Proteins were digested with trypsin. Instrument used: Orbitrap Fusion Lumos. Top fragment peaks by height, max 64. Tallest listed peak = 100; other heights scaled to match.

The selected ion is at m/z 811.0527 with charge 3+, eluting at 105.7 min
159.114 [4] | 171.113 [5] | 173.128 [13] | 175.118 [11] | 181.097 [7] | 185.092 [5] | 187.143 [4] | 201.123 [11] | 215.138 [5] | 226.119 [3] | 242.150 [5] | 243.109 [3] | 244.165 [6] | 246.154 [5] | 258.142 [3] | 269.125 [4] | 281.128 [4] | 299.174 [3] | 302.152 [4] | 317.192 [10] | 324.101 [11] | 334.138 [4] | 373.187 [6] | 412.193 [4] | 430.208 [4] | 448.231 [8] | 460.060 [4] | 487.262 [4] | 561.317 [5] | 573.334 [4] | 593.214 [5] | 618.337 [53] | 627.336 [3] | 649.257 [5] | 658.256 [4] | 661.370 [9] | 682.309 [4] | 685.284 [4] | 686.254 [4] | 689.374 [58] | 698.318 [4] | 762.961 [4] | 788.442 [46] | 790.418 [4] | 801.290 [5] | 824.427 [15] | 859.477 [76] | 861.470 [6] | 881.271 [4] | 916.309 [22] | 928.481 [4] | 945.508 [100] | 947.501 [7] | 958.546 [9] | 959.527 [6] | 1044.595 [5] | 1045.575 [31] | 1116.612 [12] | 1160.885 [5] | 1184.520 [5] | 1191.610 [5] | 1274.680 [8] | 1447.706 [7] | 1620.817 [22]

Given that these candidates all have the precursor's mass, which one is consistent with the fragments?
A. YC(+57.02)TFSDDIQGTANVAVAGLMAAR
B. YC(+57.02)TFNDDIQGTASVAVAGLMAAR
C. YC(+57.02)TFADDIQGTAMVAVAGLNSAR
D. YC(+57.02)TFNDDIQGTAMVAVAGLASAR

It's B: YC(+57.02)TFNDDIQGTASVAVAGLMAAR. Matched b and y ions: 11 for A, 17 for B, 3 for C and 9 for D.

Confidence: 99%
Peak annotations:
mz,ion
171.113,VA internal
175.118,y1
242.150,IQ internal
246.154,y2
258.142,ASV internal
302.152,GLM internal
317.192,y3
324.101,b2
373.187,AGLM internal
448.231,y4
561.317,y5
618.337,y6
686.254,b5
689.374,y7
788.442,y8
801.290,b6
859.477,y9
916.309,b7
958.546,y10
1045.575,y11
1116.612,y12
1274.680,y14